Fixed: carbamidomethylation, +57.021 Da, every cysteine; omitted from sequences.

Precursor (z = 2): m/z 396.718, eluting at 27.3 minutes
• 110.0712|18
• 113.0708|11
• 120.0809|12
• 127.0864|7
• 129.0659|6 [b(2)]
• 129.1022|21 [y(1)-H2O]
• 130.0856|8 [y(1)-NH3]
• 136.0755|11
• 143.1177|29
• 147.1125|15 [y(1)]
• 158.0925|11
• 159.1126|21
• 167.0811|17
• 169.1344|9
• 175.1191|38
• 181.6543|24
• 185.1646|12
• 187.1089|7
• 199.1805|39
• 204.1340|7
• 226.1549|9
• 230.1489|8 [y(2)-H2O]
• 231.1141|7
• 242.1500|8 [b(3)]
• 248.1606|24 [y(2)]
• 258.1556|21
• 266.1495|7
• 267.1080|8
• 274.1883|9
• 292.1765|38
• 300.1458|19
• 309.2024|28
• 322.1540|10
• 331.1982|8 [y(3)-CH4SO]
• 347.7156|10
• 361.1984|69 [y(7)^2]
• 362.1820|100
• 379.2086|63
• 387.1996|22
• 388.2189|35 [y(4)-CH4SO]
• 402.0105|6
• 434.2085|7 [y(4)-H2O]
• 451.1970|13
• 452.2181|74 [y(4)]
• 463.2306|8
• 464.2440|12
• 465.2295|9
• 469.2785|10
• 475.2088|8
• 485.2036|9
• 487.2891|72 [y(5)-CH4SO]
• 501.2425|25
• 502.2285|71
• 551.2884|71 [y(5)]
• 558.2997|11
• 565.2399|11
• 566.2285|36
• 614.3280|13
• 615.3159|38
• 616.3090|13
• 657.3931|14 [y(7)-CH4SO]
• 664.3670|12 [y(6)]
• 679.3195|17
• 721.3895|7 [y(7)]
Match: AGIVGM[+15.9949]TK (prob. 99%)
Explained intensity: 33% | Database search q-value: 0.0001 | Species: Mycobacterium tuberculosis

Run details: The sample was prepared from Mycobacterium tuberculosis H37Rv. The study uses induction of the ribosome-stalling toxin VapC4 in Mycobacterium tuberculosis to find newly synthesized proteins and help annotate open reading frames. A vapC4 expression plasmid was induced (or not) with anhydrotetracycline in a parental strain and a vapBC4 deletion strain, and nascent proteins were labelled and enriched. Digested with trypsin. The data come from Orbitrap Eclipse.